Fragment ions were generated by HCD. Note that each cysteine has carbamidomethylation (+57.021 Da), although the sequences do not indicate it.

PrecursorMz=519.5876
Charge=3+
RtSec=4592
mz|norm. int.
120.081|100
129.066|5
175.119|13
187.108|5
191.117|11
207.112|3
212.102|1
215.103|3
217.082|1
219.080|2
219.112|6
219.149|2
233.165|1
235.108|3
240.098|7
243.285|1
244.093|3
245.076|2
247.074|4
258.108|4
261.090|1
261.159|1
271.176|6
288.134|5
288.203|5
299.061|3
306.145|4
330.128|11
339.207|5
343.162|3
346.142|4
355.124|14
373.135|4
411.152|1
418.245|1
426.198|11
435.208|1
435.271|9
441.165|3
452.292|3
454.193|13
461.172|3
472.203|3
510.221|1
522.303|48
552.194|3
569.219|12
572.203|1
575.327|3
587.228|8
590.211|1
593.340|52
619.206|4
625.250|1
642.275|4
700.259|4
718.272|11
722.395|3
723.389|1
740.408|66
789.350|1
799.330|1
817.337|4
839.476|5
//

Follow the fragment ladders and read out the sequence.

Precursor m/z = 519.5876, charge = 3+, neutral mass = 1555.741 Da.

y series, reading in from the C-terminus, initial value water plus a proton (19.018):
y1 175.119: +156.101 = R
y2 288.203: +113.084 = L/I
y3 435.271: +147.068 = F
y4 522.303: +87.032 = S
y5 593.340: +71.037 = A
y6 740.408: +147.068 = F
y7 839.476: +99.068 = V
Final y -> MH+: 717.27 = a stretch of undetermined residues

The b-ion series, read from the N-terminus, with a start of 1.007 (one proton):
b2 258.108: +257.101 = possibly A + W, or C(+57.02) + P, or E + Q
b3 373.135: +115.027 = D
b4 472.203: +99.068 = V
b5 587.228: +115.025 = D
b6 718.272: +131.044 = M
b7 817.337: +99.065 = V

These singly charged ions give only part of the sequence: [gap 257.101]DVDMVFASFLR. Leu and Ile weigh the same, so both are written L.

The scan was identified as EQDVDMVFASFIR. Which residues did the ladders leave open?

257.101 Da is EQ, whose residues add up to 257.101.
Whole peptide: calculated 1555.734 Da, measured 1555.741.

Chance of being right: 0.99
Annotation:
- imm. F, 120.081
- y6, 740.408
- y5, 593.340
- y4, 522.303
- b3-H2O, 355.124
- y1, 175.119
- b4-H2O, 454.193
- b5-H2O, 569.219
- int. FA-CO, 191.117
- int. DVD, 330.128
- b6, 718.272
- y3, 435.271
- b5, 587.228
- b2-H2O, 240.098
- int. FA, 219.112
- y2-NH3, 271.176
- y7, 839.476
- y2, 288.203
- int. DV-CO, 187.108
- int. FAS-H2O, 288.134
- b6-H2O, 700.259
- int. DM, 247.074
- b7, 817.337
- int. FAS, 306.145
- b2, 258.108
- b3, 373.135
- int. VDM, 346.142
- y6-H2O, 722.395
- y5-H2O, 575.327
- int. DVDM, 461.172
- int. QD, 244.093
- int. QDV, 343.162
- int. SF, 235.108
- b4, 472.203
- int. DV, 215.103
- int. SF-CO, 207.112
- int. DM-CO, 219.080
- int. FI-CO, 233.165
- int. FI, 261.159
- y3-NH3, 418.245
- b7-H2O, 799.330